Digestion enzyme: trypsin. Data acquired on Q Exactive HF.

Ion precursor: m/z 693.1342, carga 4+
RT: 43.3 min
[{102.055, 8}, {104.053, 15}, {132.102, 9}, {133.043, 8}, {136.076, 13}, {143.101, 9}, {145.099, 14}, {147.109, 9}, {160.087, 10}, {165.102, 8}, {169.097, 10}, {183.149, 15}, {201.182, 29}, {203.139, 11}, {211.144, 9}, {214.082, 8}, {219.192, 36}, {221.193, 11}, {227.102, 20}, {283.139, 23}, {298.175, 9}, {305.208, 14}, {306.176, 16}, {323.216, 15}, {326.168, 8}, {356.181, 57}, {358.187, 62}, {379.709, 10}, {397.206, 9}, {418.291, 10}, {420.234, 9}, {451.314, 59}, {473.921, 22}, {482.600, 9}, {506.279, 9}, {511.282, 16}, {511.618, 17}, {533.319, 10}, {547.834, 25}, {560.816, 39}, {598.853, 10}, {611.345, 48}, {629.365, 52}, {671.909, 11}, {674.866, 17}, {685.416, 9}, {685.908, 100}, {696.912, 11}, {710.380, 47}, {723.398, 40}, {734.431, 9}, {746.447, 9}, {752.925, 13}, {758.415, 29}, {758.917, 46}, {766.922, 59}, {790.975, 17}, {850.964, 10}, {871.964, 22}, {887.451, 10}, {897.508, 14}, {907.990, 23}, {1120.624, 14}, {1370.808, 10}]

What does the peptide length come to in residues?
It contains 16 residues.

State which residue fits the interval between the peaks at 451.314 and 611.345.
It works out to 160.031, which fits cysteine (C) with carbamidomethylation (residue mass 160.031).

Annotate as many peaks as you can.
ion	m/z
imm E	102.055
imm C(cam)	133.043
imm Y	136.076
PIS internal	298.175
y2 2+	306.176
y3 2+	379.709
b1	418.291
y1	451.314
b2	533.319
b4 2+	547.834
y2	611.345
b5 2+	629.365
b6 2+	685.908
b7 2+	734.431
y3	758.415
b8 2+	790.975
y4	887.451
b11-H2O 2+	897.508
b6	1370.808

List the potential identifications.
[iTRAQ8plex]-LDK[iTRAQ8plex]EYLPISGSAEFC[Carbamidomethyl]K[iTRAQ8plex]
Posterior probability: 0.99